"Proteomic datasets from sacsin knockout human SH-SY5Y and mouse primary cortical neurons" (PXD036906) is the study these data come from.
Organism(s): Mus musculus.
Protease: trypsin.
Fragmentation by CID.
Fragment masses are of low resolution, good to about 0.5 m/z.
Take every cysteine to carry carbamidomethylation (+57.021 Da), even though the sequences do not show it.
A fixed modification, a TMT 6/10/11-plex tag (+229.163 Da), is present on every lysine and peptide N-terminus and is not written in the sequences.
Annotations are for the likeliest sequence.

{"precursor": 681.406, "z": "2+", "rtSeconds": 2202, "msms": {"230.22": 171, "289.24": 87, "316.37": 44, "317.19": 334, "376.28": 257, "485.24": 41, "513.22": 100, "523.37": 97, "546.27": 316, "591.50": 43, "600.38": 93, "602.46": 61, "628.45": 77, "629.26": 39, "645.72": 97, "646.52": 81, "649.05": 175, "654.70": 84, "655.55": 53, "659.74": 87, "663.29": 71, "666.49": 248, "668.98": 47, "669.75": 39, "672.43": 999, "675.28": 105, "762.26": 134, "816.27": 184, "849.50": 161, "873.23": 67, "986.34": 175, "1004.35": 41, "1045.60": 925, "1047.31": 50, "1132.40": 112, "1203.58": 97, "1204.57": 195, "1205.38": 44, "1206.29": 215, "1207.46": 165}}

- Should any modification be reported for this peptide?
  No reportable modification.

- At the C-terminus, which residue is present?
  K, lysine.

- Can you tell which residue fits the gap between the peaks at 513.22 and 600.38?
  A difference of 87.16 is observed; it matches serine (S), residue mass 87.03.

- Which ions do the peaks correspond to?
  [(289.24, "a(1)"), (317.19, "b(1)"), (376.28, "y(1)"), (485.24, "a(3)"), (513.22, "b(3)"), (523.37, "y(8)(2+)"), (546.27, "y(3)"), (600.38, "b(4)"), (672.43, "p-H2O(2+)"), (675.28, "y(4)"), (762.26, "y(5)"), (816.27, "b(6)"), (849.50, "y(6)"), (873.23, "b(7)"), (986.34, "b(8)"), (1045.60, "y(8)")]

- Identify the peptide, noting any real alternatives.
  {"SPVSSEGIK": "99%"}

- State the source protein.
  Solute carrier family 12 member 5 (Slc12a5, Q91V14), residues 1044 to 1052.

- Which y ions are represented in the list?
  y1, y3, y4, y5, y6 and y8.

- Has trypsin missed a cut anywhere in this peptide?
  Count: 0.